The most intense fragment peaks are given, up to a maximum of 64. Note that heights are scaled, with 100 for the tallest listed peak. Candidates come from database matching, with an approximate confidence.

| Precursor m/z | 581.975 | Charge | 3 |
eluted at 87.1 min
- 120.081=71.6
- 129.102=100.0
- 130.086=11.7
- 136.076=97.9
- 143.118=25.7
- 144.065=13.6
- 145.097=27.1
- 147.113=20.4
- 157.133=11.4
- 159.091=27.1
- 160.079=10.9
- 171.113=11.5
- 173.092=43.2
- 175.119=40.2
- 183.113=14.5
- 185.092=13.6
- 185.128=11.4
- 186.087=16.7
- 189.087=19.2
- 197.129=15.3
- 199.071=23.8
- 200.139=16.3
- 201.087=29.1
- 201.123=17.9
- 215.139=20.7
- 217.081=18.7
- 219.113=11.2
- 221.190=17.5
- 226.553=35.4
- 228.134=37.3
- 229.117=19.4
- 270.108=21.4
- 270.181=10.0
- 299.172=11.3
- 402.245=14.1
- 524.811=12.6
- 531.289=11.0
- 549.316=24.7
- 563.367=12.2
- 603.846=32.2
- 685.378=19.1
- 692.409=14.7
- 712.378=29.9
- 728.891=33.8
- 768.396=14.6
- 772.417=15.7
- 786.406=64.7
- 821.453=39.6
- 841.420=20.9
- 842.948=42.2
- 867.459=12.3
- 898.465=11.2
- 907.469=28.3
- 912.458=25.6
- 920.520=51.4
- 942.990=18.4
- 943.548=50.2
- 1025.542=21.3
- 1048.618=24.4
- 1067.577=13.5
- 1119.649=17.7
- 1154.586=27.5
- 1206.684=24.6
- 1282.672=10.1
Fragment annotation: 136.076 [immonium Y], 120.081 [immonium F], 175.119 [y1], 228.134 [b2], 712.378 [y5], 1154.586 [y9], 912.458 [y7], 549.316 [y4], 1025.542 [y8], 841.420 [y6], 200.139 [a2], 402.245 [y3], 299.172 [b3], 1282.672 [y10]
Proposed peptide: INAYKELAEYFNIR 99%
Formula: C81H122N20O23
Calculated monoisotopic mass: 1742.8992 Da
Explained intensity: 27%
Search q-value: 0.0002
Species: Fervidobacterium pennivorans
Precursor neutral mass: 1742.903 Da

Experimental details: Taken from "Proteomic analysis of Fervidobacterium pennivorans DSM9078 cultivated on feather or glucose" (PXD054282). Biological source: Fervidobacterium pennivorans DSM 9078. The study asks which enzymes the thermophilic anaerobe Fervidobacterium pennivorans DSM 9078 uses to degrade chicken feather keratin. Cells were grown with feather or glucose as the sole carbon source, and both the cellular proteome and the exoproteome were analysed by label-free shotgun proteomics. The sample: strain: DSM 9078; genome: CP003260. The proteins had been digested by trypsin. Instrument used: Orbitrap Exploris 480.